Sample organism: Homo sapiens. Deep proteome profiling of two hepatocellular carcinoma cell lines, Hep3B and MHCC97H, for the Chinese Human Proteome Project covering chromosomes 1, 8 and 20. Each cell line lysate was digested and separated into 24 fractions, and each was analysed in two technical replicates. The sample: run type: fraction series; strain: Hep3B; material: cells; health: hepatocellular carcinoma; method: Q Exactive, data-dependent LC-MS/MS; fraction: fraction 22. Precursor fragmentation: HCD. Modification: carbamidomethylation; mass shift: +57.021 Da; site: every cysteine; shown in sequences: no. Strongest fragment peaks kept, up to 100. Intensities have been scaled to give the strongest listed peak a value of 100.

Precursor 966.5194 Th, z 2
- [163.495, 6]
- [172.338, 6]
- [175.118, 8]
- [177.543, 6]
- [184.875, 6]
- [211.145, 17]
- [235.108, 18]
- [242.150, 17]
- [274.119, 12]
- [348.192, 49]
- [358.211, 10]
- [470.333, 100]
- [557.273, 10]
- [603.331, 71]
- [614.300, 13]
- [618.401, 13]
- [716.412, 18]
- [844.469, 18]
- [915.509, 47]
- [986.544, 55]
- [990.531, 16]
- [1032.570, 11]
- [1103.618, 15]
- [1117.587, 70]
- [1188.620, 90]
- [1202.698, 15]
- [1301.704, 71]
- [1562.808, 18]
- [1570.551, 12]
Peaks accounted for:
- y11, 1188.620
- y5, 603.331
- y12, 1301.704
- y10, 1117.587
- y9, 986.544
- y8, 915.509
- y6, 716.412
- y7, 844.469
- y14, 1562.808
- int. LP, 211.145
- b2, 242.150
- y3-NH3, 358.211
- y1, 175.118
Interpretation: LQQNFLAMAAQLPMSIR
How sure: highly likely
Molecular formula: C85H142N24O23S2; Share of listed intensity explained: 62%; Bonds covered: 11 of 16; Source protein: AT-rich interactive domain-containing protein 3A (ARID3A, Q99856); Stretches of unproven order: L1-Q2, N4-F5, P13-I16